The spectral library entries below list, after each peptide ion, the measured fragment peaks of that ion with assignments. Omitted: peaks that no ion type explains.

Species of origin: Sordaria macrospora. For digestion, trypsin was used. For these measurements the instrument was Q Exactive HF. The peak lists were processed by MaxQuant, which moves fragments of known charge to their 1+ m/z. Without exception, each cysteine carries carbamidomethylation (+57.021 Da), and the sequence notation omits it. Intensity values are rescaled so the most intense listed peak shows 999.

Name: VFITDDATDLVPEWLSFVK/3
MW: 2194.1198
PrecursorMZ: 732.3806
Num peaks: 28
159.09 23 W immonium
199.11 43 int(PE-CO)
219.15 73 a2
227.10 80 int(PE)
246.18 17 y2
247.14 88 b2
360.23 27 b3
393.25 24 y3
403.14 27 int(TDDA)
413.18 74 int(PEW)
461.28 26 b4
480.28 83 y4
526.27 33 int(PEWL)
576.31 20 b5
593.37 51 y5
691.33 41 b6
760.37 43 int(PEWLSF)
762.37 55 b7
779.45 144 y6
845.40 61 b8-H2O
908.49 82 y7
960.43 63 b9-H2O
978.44 185 b9
987.53 25 y8-H2O
1005.54 999 y8
1073.52 18 b10-H2O
1091.53 29 b10
1104.61 44 y9
How sure: firm, 99%

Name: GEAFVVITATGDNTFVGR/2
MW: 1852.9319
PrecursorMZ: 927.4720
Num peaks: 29
175.12 51 y1
187.07 117 b2
219.11 82 int(AF)
219.15 40 int(FV-CO)
232.14 97 y2
247.14 60 int(FV)
258.11 351 b3
318.18 118 int(AFV)
331.21 48 y3
346.21 49 int(FVV)
377.18 129 a4
405.18 179 b4
417.25 67 int(AFVV)
476.25 150 a5
504.25 270 b5
575.32 83 a6
603.31 183 b6
693.37 242 y6
808.40 68 y7
865.42 338 y8
966.47 482 y9
1037.50 499 y10
1120.54 44 y11-H2O
1138.55 999 y11
1233.62 41 y12-H2O
1251.63 904 y12
1332.70 41 y13-H2O
1350.70 765 y13
1449.77 169 y14
How sure: firm, 99%

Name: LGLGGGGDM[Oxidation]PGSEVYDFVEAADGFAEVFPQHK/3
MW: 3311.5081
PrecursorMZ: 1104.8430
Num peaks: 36
266.16 72 y2-H2O
279.10 93 int(YD)
284.17 180 y2
363.18 79 int(PQH)
378.16 86 int(VYD)
426.16 102 int(YDF)
509.28 999 y4
627.31 98 b8
633.29 68 int(PGSEVY)
656.35 511 y5
710.35 68 b9-CH4SO
755.42 155 y6
774.35 366 b9
884.47 234 y7
928.42 118 b11
955.50 476 y8
1015.45 93 b12
1102.57 169 y9
1126.48 196 b13-H2O
1144.49 368 b13
1159.59 683 y10
1225.55 91 b14-H2O
1243.56 607 b14
1274.61 638 y11
1345.65 617 y12
1406.62 88 b15
1416.69 571 y13
1521.65 822 b16
1527.72 120 y14-H2O
1545.73 679 y14
1644.79 164 y15
1668.72 351 b17
1767.78 96 b18
1791.87 76 y16
1896.82 77 b19
2539.17 443 y23
How sure: firm, 99%

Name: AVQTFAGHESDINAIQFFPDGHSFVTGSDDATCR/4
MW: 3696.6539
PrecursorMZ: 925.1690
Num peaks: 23
299.17 86 b3
343.16 110 int(DIN)
507.23 124 y4
622.26 124 y5
881.34 161 y8
982.39 300 y9
1081.46 148 y10
1143.51 407 b11
1228.53 152 y11
1256.59 266 b12
1315.56 234 y12
1352.62 81 b13-H2O
1370.63 332 b13
1441.67 738 b14
1509.63 206 y14
1554.76 78 b15
1703.71 139 y16-H2O
1721.72 999 y16
1868.79 500 y17
2015.86 467 y18
2126.89 654 y19-NH3
2143.92 340 y19
2256.99 155 y20
How sure: firm, 99%